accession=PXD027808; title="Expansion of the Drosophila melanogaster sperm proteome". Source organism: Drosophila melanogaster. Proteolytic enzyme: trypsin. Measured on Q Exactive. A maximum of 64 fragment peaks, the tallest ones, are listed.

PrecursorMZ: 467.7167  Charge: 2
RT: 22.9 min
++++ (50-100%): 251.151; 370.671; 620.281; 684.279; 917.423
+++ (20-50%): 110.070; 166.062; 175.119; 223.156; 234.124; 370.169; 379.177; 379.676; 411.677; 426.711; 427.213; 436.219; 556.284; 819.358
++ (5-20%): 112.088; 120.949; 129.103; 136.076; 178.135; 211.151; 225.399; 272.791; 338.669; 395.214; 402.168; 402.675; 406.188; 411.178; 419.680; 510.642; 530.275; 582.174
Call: LHTM[Oxidation]M[Oxidation]NR
Posterior probability: 0.95
Close rivals: -
Error: +3.0 ppm; Matched intensity: 40%; Bond coverage: 3 of 6
Annotated peaks:
- 175.12: y(1)
- 684.28: y(5)
- 411.18: y(6)(2+)
- 251.15: b(2)
- 620.28: y(5)-CH4SO
- 379.18: y(6)-CH4SO(2+)
- 402.17: y(6)-H2O(2+)
- 223.16: a(2)
- 110.07: immonium H
- 112.09: immonium R-NH3